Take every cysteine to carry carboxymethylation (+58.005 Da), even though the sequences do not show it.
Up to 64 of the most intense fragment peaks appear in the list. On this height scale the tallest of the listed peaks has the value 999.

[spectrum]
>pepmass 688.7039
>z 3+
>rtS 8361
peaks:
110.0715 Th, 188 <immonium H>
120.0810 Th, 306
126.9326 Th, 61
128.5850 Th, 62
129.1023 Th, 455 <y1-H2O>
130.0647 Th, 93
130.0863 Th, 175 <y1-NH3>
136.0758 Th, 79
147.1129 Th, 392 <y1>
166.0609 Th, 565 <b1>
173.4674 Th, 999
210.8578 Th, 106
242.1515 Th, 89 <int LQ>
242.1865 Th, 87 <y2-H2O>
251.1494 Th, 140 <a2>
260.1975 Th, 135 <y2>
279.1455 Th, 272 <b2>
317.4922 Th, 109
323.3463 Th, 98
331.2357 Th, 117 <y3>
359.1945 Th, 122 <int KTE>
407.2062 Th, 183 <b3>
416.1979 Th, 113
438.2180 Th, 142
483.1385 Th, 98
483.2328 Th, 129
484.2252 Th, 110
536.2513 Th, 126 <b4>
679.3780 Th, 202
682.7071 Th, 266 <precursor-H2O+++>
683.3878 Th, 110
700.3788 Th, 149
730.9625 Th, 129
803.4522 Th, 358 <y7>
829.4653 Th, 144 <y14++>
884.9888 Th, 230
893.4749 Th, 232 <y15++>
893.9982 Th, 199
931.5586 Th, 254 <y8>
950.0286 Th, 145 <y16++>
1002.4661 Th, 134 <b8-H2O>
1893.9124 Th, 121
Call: (+27.99)-HLQEQLNELKTEIEALK
P(correct): 0.90
Other possibilities: n/a
Chemical formula: C90H150N24O31
Intensity explained: 56%
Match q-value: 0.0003
From protein: Merlin (NF2, P35240)
Measured neutral mass: 2063.090 Da
Order taken from the database: Q5-L9, T11-E14

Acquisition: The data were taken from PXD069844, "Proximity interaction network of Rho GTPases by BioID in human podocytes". The sample was obtained from Homo sapiens. Recorded for this sample: material: immortalized podocytes, streptavidin pulldown; treatment: BioID bait Rac1; genotype: wild type. Cleavage enzyme: trypsin. For these measurements the instrument was Orbitrap Fusion.